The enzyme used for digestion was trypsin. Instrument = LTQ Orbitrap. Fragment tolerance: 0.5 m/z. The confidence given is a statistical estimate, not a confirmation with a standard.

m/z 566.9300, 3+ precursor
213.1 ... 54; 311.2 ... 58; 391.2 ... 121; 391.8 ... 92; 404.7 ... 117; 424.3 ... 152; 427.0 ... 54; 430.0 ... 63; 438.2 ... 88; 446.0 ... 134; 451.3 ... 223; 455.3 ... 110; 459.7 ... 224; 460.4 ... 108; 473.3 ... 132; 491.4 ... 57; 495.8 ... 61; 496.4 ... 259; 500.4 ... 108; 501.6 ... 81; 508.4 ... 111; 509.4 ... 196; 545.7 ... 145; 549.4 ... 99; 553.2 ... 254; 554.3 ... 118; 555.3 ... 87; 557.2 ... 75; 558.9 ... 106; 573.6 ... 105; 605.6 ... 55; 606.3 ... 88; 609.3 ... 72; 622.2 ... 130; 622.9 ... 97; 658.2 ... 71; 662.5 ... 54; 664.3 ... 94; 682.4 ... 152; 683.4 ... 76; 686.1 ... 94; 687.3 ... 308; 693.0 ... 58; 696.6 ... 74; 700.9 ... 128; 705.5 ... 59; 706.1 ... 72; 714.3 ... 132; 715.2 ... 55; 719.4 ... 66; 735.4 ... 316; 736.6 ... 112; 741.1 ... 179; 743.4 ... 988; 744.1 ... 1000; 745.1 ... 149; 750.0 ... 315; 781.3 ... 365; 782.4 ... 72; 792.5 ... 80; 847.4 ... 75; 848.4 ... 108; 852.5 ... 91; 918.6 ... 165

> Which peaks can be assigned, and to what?
| m/z | ion |
|---|---|
| 781.3 | y7 |
| 750.0 | y15 2+ |
| 553.2 | y5 |
| 459.7 | b10 2+ |
| 509.4 | b11 2+ |
| 918.6 | b10 |
| 424.3 | b9 2+ |
| 682.4 | y6 |
| 714.3 | y14 2+ |
| 700.9 | y15-H3PO4 2+ |
| 391.2 | y7 2+ |
| 554.3 | y5 iso1 |
| 455.3 | y5-H3PO4 |
| 664.3 | y6-H2O |
| 686.1 | y13 2+ |
| 852.5 | y8 |
| 847.4 | b9 |
| 782.4 | y7 iso1 |
| 609.3 | b13 2+ |
| 705.5 | y14-H2O 2+ |
| 311.2 | b4-H2O |
| 491.4 | y10-H3PO4 2+ |
| 427.0 | y8 2+ |

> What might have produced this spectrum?
SLAGSM(+15.99)GNLAVEAS(+79.97)PAK
Reliability: 99%

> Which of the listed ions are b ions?
b9, b10, b11 and b13.